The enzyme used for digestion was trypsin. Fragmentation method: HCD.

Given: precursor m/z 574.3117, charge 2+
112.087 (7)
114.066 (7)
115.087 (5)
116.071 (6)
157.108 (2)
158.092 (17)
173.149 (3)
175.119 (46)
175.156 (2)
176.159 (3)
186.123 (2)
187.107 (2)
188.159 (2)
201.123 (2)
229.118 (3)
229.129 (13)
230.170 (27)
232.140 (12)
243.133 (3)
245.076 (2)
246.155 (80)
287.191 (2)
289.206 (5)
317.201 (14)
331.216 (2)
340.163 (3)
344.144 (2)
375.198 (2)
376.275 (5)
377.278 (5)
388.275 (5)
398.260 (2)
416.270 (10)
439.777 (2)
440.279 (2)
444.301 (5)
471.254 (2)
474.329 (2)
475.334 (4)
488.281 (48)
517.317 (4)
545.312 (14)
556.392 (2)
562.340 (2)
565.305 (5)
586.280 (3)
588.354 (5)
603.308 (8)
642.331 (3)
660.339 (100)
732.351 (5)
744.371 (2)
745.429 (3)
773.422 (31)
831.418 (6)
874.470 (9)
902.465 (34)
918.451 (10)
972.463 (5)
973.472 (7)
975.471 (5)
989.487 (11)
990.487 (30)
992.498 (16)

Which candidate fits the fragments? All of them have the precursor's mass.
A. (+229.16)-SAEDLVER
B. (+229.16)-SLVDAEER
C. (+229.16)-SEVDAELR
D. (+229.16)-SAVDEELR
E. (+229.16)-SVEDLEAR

E ((+229.16)-SVEDLEAR). The counts of b and y ions that match are 3 for A, 3 for B, 7 for C, 3 for D and 13 for E.

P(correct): 99%
Peak annotations: 112.087: immonium R-17 | 157.108: y1-18 | 158.092: y1-17 | 175.119: y1 | 201.123: int. VE-28 | 229.118: int. VE | 229.129: y2-17 | 230.170: whole tag | 243.133: int. LE | 245.076: int. ED | 246.155: y2 | 289.206: a1 | 317.201: b1 | 344.144: int. VED | 375.198: y3 | 388.275: a2 | 398.260: b2-18 | 416.270: b2 | 471.254: y4-17 | 488.281: y4 | 517.317: a3 | 545.312: b3 | 565.305: precursor-18(2+) | 586.280: y5-17 | 603.308: y5 | 642.331: b4-18 | 660.339: b4 | 732.351: y6 | 745.429: a5 | 773.422: b5 | 831.418: y7 | 874.470: a6 | 902.465: b6